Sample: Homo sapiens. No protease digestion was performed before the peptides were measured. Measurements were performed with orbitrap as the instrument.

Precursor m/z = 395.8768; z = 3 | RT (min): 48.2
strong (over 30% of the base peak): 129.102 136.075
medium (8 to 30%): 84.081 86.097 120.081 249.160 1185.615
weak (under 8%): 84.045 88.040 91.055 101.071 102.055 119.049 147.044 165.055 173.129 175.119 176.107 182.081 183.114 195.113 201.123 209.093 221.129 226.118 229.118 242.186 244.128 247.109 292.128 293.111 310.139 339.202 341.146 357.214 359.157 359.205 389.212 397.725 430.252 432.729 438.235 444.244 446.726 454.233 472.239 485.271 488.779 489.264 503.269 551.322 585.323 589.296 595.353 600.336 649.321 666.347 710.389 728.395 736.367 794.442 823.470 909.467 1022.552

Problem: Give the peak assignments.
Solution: 182.081 = y(1) | 310.139 = y(2) | 438.235 = y(3) | 551.322 = y(4) | 666.347 = y(5) | 794.442 = y(6) | 397.725 = y(6)++ | 909.467 = y(7) | 1022.552 = y(8) | 292.128 = y(2)-H2O | 293.111 = y(2)-NH3 | 649.321 = y(5)-NH3 | 389.212 = y(6)-NH3++ | 446.726 = y(7)-NH3++ | 503.269 = y(8)-NH3++ | 249.160 = a(2) | 1185.615 = p | 201.123 = int LD-CO | 229.118 = int LD | 242.186 = int LK | 244.128 = int DK | 357.214 = int LDK | 359.157 = int DKD | 472.239 = int LDKD | 485.271 = int DLKQ | 84.045 = imm(Q-NH3) | 84.081 = imm(K-NH3) | 86.097 = imm(L/I) | 88.040 = imm(D) | 101.071 = imm(Q) | 136.075 = imm(Y)

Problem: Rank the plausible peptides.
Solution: YLDKDLKQY
How sure: 0.99

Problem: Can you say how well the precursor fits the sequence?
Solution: The m/z should be 395.8765 in theory, so the error is +0.7 ppm.

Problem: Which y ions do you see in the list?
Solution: y1, y2, y3, y4, y5, y6, y7 and y8.